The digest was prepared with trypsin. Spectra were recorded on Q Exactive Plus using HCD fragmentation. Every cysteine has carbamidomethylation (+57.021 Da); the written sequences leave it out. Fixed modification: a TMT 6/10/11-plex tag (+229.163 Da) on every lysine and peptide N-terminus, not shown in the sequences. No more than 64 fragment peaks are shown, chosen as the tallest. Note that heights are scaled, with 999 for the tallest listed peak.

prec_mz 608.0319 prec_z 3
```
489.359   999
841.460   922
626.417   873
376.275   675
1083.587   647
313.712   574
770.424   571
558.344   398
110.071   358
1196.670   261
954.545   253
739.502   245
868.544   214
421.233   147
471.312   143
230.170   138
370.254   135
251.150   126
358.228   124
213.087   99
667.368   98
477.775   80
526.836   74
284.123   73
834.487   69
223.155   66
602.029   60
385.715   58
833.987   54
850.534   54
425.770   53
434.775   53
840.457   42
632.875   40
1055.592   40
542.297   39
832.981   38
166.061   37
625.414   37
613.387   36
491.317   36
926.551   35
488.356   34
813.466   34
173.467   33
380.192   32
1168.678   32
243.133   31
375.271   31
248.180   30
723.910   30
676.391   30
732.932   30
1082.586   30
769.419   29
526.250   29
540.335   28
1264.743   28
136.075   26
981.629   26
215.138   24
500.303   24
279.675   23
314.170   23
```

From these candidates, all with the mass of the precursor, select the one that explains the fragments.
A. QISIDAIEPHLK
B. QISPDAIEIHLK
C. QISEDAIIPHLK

(B)

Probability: 99%
Explained peaks:
- Imm-H, 110.07
- internal PD, 213.09
- internal IE-28, 215.14
- internal IH-28, 223.16
- intact tag, 230.17
- internal IE, 243.13
- internal IH, 251.15
- internal PDA, 284.12
- y3^2, 313.71
- internal AIE, 314.17
- b1, 358.23
- y4^2, 370.25
- y1, 376.28
- internal EIH, 380.19
- y5-18^2, 425.77
- y5^2, 434.78
- b2, 471.31
- y2, 489.36
- y6^2, 491.32
- internal PDAIE, 526.25
- y7^2, 526.84
- b3-18, 540.34
- b3, 558.34
- precursor-18^3, 602.03
- y3, 626.42
- y9^2, 632.88
- b10^2, 667.37
- y10^2, 676.39
- b11^2, 723.91
- y11^2, 732.93
- y4, 739.50
- b5, 770.42
- a6, 813.47
- b6, 841.46
- y5-18, 850.53
- y5, 868.54
- a7, 926.55
- b7, 954.55
- y6, 981.63
- a8, 1055.59
- b8, 1083.59
- a9, 1168.68
- b9, 1196.67
- y9, 1264.74